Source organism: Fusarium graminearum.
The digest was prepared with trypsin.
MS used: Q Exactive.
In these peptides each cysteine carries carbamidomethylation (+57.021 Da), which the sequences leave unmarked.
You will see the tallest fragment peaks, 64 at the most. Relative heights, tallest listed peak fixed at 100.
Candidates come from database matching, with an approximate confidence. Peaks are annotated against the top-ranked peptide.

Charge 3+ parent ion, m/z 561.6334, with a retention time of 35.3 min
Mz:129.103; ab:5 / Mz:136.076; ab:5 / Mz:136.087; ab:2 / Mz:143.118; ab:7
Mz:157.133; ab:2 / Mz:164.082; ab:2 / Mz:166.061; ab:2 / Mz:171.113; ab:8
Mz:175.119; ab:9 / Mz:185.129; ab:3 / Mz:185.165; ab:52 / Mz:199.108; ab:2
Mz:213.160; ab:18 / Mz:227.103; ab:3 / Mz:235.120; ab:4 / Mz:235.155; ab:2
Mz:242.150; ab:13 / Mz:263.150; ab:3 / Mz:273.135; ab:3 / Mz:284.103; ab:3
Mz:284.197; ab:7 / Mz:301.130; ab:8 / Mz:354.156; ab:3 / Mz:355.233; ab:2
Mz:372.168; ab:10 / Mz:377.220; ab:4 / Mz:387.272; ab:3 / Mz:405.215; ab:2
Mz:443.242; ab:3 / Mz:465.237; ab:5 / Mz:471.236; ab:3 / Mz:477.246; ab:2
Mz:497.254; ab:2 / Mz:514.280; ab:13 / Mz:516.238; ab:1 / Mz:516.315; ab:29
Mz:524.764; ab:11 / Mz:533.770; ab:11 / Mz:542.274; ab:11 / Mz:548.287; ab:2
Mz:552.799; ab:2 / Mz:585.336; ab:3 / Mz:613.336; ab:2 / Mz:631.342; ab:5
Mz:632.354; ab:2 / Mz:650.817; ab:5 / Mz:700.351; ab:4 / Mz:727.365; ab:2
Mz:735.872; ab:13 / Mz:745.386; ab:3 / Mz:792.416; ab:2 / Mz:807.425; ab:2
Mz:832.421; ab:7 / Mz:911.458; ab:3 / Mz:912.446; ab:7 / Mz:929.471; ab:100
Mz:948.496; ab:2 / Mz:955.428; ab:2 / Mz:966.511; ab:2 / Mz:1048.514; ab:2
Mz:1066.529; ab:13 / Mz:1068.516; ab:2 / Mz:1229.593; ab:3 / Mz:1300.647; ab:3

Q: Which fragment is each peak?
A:
* 175.119 = y1+
* 387.272 = y3+
* 516.315 = y4+
* 631.342 = y5+
* 745.386 = y6+
* 832.421 = y7+
* 929.471 = y8+
* 465.237 = y8++
* 1066.529 = y9+
* 533.770 = y9++
* 1229.593 = y10+
* 650.817 = y11++
* 700.351 = y12++
* 735.872 = y13++
* 792.416 = y14++
* 213.160 = b2+
* 284.197 = b3+
* 613.336 = y5-H2O+
* 911.458 = y8-H2O+
* 912.446 = y8-NH3+
* 1048.514 = y9-H2O+
* 524.764 = y9-H2O++
* 185.165 = a2+
* 143.118 = internal AV-CO
* 157.133 = internal IA-CO
* 171.113 = internal AV
* 185.129 = internal IA
* 235.120 = internal HP
* 242.150 = internal AVA
* 273.135 = internal YH-CO
* 301.130 = internal YH
* 355.233 = internal IAVA
* 372.168 = internal AYH
* 405.215 = internal AVAY
* 471.236 = internal VAYH
* 136.076 = immonium Y

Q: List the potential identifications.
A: VIAVAYHPSNN[+0.9840]ELVR (98%)

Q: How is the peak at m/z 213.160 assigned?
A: For m/z 213.160, the assignment is b2+: the first 2 residues (VI), charge 1+.

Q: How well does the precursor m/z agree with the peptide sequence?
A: Theory gives m/z 561.6335; the error is then -0.2 ppm.

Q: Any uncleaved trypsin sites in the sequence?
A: No missed sites.